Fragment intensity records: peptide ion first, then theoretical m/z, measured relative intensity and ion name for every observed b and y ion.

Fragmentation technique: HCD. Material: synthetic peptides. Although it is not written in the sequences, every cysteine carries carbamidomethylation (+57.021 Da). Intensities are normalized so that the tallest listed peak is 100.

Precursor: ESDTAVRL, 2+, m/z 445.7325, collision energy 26
132.102;8 y1 | 217.082;14 b2 | 280.182;7 y5++ | 288.203;45 y2 |
337.695;2 y6++ | 387.271;76 y3 | 433.157;1 b4 | 458.309;100 y4 |
559.356;46 y5 | 674.383;46 y6 | 759.363;1 b7 | 761.415;20 y7

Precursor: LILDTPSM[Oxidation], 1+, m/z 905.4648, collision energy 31
166.053;11 y1 | 227.175;13 b2 | 253.085;16 y2 | 340.259;3 b3 |
350.138;100 y3 | 451.186;14 y4 | 455.286;4 b4 | 556.334;5 b5 |
679.297;2 y6

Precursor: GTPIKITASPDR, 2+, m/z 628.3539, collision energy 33
159.076;7 b2 | 175.119;29 y1 | 256.129;12 b3 | 369.213;9 b4 |
387.199;8 y3 | 444.251;39 y8++ | 474.231;17 y4 | 497.308;2 b5 |
500.793;5 y9++ | 545.268;23 y5 | 549.319;100 y10++ | 599.843;4 y11++ |
610.392;10 b6 | 646.315;96 y6 | 711.440;5 b7 | 759.400;99 y7 |
869.509;3 b9 | 887.495;64 y8 | 1000.579;14 y9 | 1081.589;2 b11 |
1097.631;14 y10

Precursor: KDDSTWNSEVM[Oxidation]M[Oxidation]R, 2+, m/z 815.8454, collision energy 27
244.129;3 b2 | 359.156;6 b3 | 446.188;2 b4 | 469.190;2 y3 |
547.236;3 b5 | 568.258;2 y4 | 697.301;2 y5 | 733.315;4 b6 |
784.333;100 y6 | 847.358;2 b7 | 898.376;7 y7 | 1063.433;2 b9 |
1084.455;5 y8 | 1162.501;2 b10 | 1185.503;2 y9 | 1272.535;4 y10 |
1387.562;2 y11 | 1502.589;3 y12

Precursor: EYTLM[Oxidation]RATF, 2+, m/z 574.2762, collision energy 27
166.086;51 y1 | 267.134;35 y2 | 293.113;24 b2 | 377.699;11 y6++ |
394.161;9 b3 | 428.223;20 y7++ | 441.213;4 b7++ | 491.737;12 b8++ |
494.272;33 y4 | 509.755;7 y8++ | 641.308;77 y5 | 754.392;57 y6 |
810.381;4 b6 | 855.439;100 y7 | 881.419;16 b7 | 982.466;12 b8 |
1018.503;2 y8

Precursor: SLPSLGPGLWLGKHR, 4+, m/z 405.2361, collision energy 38
156.593;3 y2++ | 175.119;46 y1 | 201.123;21 b2 | 249.151;3 y4++ |
298.176;6 b3 | 305.693;4 y5++ | 312.178;25 y2 | 385.208;4 b4 |
398.732;8 y6++ | 440.273;9 y3 | 455.275;3 y7++ | 483.785;5 y8++ |
497.294;100 y4 | 498.292;23 b5 | 532.312;8 y9++ | 560.822;3 y10++ |
610.378;71 y5 | 796.458;49 y6 | 909.542;7 y7 | 966.563;17 y8 |
1120.637;4 y10 | 1121.635;2 b11

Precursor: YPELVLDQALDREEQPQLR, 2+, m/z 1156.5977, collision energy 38
175.119;45 y1 | 261.123;25 b2 | 288.203;8 y2 | 390.166;48 b3 |
416.262;3 y3 | 503.250;27 b4 | 513.314;38 y4 | 585.797;2 y9++ |
602.318;16 b5 | 641.373;32 y5 | 677.857;6 y11++ | 715.403;4 b6 |
741.887;100 y12++ | 770.416;17 y6 | 799.400;5 y13++ | 830.429;7 b7 |
855.942;5 y14++ | 899.458;22 y7 | 900.444;5 b15++ | 905.476;4 y15++ |
958.488;3 b8 | 962.018;17 y16++ | 1026.540;5 y17++ | 1055.559;20 y8 |
1075.066;9 y18++ | 1170.586;3 y9 | 1257.636;3 b11 | 1413.737;3 b12 |
1482.766;2 y12 | 1542.780;2 b13 | 1671.822;7 b14 | 1799.881;3 b15

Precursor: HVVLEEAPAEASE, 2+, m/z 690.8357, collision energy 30
148.060;21 y1 | 235.092;56 y2 | 237.135;11 b2 | 306.130;10 y3 |
336.203;9 b3 | 389.708;5 b7++ | 435.172;5 y4 | 438.235;14 b8++ |
449.287;7 b4 | 473.753;14 b9++ | 538.275;7 b10++ | 578.330;9 b5 |
603.262;28 y6 | 707.372;21 b6 | 778.409;100 b7 | 946.499;17 b9 |
1075.542;20 b10 | 1146.579;18 b11

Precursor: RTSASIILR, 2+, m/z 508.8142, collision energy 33
175.119;100 y1 | 258.156;1 b2 | 288.203;4 y2 | 345.188;1 b3 |
365.216;3 b7++ | 401.287;4 y3 | 416.225;2 b4 | 421.758;2 b8++ |
503.257;17 b5 | 514.371;3 y4 | 601.403;9 y5 | 616.341;52 b6 |
672.440;9 y6 | 729.425;54 b7 | 759.472;29 y7 | 842.509;45 b8 |
860.520;45 y8

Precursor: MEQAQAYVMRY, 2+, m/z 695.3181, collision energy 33
182.081;3 y1 | 261.090;44 b2 | 338.182;18 y2 | 366.181;2 y5++ |
389.149;49 b3 | 460.186;18 b4 | 465.729;4 y7++ | 469.223;33 y3 |
565.277;2 y9++ | 568.291;51 y4 | 588.245;2 b5 | 659.282;5 b6 |
731.354;73 y5 | 802.392;100 y6 | 822.345;1 b7 | 930.450;90 y7 |
1001.487;96 y8 | 1129.546;40 y9 | 1258.589;7 y10

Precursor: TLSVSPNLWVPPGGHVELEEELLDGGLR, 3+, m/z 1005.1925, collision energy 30
175.119;2 y1 | 215.139;9 b2 | 302.171;6 b3 | 402.246;11 y4 |
488.271;2 b5 | 517.273;2 y5 | 630.357;1 y6 | 743.441;2 y7 |
861.936;2 y16++ | 872.484;2 y8 | 910.463;9 y17++ | 958.989;100 y18++ |
1001.526;3 y9 | 1008.523;6 y19++ | 1101.563;2 y20++ | 1130.569;3 y10 |
1243.653;3 y11 | 1263.653;3 y23++ | 1372.695;4 y12 | 1471.764;2 y13 |
1819.918;2 y17 | 1916.971;5 y18

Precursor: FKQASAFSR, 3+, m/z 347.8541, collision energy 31
175.119;44 y1 | 205.113;7 y3++ | 262.151;67 y2 | 276.171;12 b2 |
281.653;2 b5++ | 404.229;11 b3 | 409.219;100 y3 | 447.743;2 y8++ |
475.266;6 b4 | 480.257;53 y4 | 562.298;4 b5 | 567.289;15 y5 |
633.336;2 b6 | 638.326;8 y6 | 766.384;4 y7